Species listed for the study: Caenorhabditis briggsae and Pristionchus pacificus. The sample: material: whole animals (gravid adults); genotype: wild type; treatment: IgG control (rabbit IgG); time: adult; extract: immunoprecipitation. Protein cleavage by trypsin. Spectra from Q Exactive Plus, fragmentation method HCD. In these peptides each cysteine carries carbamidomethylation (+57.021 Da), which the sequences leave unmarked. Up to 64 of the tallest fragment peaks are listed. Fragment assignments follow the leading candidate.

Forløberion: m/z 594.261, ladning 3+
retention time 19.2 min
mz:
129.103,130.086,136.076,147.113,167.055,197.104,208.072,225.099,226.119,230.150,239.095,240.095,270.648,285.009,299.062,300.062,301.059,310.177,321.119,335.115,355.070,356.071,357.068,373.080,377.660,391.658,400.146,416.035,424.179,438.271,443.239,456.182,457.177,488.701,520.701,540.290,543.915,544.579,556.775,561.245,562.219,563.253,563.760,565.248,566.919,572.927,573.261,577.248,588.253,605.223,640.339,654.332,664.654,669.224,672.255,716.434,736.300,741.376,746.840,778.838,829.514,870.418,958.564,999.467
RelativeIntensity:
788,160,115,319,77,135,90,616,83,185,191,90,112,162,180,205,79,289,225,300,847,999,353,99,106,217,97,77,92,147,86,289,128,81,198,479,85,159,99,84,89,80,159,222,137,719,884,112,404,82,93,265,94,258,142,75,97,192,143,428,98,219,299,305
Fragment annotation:
573.261  precursor-64^3 13C
129.103  y1-18
572.927  precursor-64^3
225.099  b2
778.838  y12^2
588.253  precursor-18^3
147.113  y1
999.467  y8
335.115  b5^2
456.182  b7^2
310.177  y2
669.224  b5
565.248  y13^3
870.418  y7
391.658  b6^2
520.701  b8^2
741.376  y6
130.086  y1-17
438.271  y3
746.840  y12-64^2
672.255  b11^2
197.104  a2
136.076  immonium Y
556.775  y9^2
736.300  b12^2
640.339  y5
562.219  b9-18^2
605.223  b5-64
Assignment: SHM[+15.9949]CHLEETSDKYK
Probability correct: 99%
Mods: oxidation on M3
Theoretical neutral mass: 1779.7556 Da
Intensity explained: 54%
Cleavages seen: 10 of 13
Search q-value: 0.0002
From protein: Acetyl-CoA carboxylase (WBGene00095227, A0A2A6CU41)
Residues: 723-736
Taxon: Pristionchus pacificus
Observed mass: 1779.761 Da
Stretches of unproven order: M3-H5, S10-D11